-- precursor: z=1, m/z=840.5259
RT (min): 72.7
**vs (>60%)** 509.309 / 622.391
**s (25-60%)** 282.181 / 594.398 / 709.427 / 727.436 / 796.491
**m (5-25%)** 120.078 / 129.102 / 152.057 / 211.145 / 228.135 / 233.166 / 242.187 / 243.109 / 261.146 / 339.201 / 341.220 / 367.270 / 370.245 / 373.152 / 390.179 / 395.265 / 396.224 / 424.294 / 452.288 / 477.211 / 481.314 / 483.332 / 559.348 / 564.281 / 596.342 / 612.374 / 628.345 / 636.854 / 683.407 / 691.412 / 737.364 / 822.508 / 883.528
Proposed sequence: IPALGGISL
Confidence: high, 95%
Theoretical neutral mass: 839.5117 Da; Mass error: +8.3 ppm; Matched intensity: 72%; Cleavages seen: 8 of 8; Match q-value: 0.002; Residues whose order the peaks leave open: none
Labelled peaks:
mz,ion
622.391,b7
509.309,b6
594.398,a7
727.436,y8
282.181,b3
709.427,b8
395.265,b4
481.314,a6
367.270,a4
559.348,y6
396.224,int PALGG
691.412,b8-H2O
452.288,b5
612.374,y7-H2O
339.201,int PALG
822.508,p-H2O
341.220,int LGGI
211.145,b2
424.294,a5
228.135,int LGG

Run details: Sample: Homo sapiens. Sample conditions: strain: C1R.B*35:01; material: B-lymphoblastoid cells; genotype: transfected with HLA-B*35:01; treatment: uninfected; extract: HLA class I peptides immunopurified with W6/32 antibody; fraction: pool 2. Digestion: none; peptides measured without protease treatment. Recorded on Q Exactive.